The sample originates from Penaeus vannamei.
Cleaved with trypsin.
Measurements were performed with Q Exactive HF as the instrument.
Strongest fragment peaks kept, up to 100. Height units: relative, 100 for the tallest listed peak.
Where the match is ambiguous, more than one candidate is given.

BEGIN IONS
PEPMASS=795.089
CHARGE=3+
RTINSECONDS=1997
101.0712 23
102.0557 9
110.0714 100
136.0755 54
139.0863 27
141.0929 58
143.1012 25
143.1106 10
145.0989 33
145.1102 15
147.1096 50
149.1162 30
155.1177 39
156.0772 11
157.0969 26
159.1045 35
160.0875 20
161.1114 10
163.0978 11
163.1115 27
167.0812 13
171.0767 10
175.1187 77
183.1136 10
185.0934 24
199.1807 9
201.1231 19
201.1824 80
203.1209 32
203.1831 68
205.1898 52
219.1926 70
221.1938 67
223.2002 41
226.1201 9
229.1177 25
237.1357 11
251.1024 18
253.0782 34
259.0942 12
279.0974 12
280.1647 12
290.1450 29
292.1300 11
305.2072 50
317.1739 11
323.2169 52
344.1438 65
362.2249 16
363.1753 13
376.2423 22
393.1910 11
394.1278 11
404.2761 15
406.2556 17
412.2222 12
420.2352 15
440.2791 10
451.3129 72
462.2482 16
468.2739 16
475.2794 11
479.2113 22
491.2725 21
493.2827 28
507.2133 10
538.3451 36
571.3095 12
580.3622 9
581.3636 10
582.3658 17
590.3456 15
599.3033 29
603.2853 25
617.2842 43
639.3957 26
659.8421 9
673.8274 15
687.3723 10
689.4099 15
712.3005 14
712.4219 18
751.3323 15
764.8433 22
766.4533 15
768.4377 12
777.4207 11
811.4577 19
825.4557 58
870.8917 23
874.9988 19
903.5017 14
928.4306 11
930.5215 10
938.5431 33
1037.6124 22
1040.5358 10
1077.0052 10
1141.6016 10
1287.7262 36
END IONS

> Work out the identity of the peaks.
| m/z | ion |
|---|---|
| 101.0712 | immonium Q |
| 102.0557 | immonium E |
| 110.0714 | immonium H |
| 136.0755 | immonium Y |
| 201.1231 | a2 |
| 229.1177 | b2 |
| 344.1438 | b3 |
| 363.1753 | PQH internal |
| 451.3129 | y1 |
| 462.2482 | PQHV internal |
| 538.3451 | y2 |
| 599.3033 | PQHVH internal |
| 617.2842 | b10^2+ |
| 639.3957 | y3 |
| 673.8274 | b11^2+ |
| 768.4377 | y4 |
| 825.4557 | y5 |
| 874.9988 | y13^2+ |
| 930.5215 | y14-NH3^2+ |
| 938.5431 | y6 |
| 1037.6124 | y7 |

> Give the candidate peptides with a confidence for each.
IDDYQPQHVHIVIGETSK[iTRAQ8plex]
Reliability: 99%
Could also be: none in contention

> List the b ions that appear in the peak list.
b2, b3, b10 and b11.

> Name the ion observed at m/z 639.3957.
m/z 639.3957 represents y3, namely the last 3 residues (TSK), charge 1+.

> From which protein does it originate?
Purple acid phosphatase (C7M84_015396, A0A423SQV8), residues 51 to 68 (other genes whose proteins hold it: 2).